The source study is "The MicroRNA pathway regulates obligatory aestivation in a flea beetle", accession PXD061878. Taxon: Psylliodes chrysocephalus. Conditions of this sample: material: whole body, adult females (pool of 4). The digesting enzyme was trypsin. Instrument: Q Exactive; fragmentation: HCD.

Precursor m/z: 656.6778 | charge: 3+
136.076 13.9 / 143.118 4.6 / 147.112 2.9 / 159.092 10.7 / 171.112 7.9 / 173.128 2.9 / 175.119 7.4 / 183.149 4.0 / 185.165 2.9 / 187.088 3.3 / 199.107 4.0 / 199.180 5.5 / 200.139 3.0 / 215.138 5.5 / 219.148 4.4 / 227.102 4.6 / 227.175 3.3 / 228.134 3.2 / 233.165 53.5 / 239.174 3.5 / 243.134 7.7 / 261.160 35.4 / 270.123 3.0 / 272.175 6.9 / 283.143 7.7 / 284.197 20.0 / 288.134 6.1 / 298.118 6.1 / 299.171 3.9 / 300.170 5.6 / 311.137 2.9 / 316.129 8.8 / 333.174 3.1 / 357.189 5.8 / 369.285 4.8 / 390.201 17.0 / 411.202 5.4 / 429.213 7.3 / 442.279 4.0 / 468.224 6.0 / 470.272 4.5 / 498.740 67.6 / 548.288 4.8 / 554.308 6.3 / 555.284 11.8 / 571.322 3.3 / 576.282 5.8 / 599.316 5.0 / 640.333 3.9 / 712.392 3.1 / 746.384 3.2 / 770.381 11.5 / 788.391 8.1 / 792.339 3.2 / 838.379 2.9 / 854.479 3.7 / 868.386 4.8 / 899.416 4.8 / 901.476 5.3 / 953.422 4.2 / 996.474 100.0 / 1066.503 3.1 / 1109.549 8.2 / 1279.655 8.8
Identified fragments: 175.12 [y1], 554.31 [y4], 770.38 [y6], 899.42 [y7], 996.47 [y8], 498.74 [y8²⁺], 1109.55 [y9], 555.28 [y9²⁺], 1279.66 [y11], 640.33 [y11²⁺], 261.16 [b2], 390.20 [b3], 576.28 [b4], 746.38 [b6], 333.17 [y5-H2O²⁺], 233.17 [a2], 548.29 [a4], 143.12 [LG-CO internal], 171.11 [LG internal], 199.11 [PE-CO internal], 199.18 [LI-CO internal], 215.14 [LE-CO internal], 227.10 [PE internal], 227.18 [LI internal], 243.13 [LE internal], 272.18 [WL-CO internal], 284.20 [LGL internal], 288.13 [EW-CO internal], 298.12 [EW-H2O internal], 300.17 [WL internal], 316.13 [EW internal], 357.19 [WLG internal], 411.20 [LEW-H2O internal], 429.21 [LEW internal], 159.09 [immonium W]
Call: FLEWLGLIPESEHLER [99%]
Mods: none
Elemental formula: C92H138N22O26
Calculated mass: 1967.0153 Da
Precursor mass error: -1.9 ppm
Explained intensity: 79%
Bonds covered: 11 of 15
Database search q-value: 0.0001
Protein: ribonuclease III (PSYICH_LOCUS11024, A0A9P0D668)
Location: 1319-1334
Observed mass: 1967.012 Da
Order not shown by the fragments: F1-L2, S11-E12, H13-E15